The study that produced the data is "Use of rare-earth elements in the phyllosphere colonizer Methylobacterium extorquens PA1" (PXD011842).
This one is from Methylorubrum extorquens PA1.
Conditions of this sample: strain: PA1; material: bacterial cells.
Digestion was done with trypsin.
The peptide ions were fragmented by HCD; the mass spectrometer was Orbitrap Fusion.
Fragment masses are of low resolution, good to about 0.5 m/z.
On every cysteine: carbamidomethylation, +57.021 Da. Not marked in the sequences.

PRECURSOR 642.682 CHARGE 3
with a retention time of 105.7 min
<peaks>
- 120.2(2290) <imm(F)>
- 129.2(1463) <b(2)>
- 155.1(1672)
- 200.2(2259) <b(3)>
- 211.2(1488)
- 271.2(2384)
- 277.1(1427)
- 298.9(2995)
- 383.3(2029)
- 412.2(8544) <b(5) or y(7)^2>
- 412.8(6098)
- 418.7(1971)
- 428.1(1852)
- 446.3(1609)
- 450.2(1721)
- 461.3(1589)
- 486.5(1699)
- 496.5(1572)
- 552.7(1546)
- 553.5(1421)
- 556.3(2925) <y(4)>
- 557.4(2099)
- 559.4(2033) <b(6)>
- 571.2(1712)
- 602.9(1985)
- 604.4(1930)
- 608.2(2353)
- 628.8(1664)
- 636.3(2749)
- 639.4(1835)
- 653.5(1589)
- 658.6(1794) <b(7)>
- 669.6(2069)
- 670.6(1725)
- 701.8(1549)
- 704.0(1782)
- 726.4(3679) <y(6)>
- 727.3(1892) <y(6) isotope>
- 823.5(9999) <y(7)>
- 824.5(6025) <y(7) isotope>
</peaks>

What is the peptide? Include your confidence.
GAAVLFVMTGGVPGLFAYR
Probability correct: 99%
Alternative assignments: -

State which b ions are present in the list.
b2, b3, b6 and b7.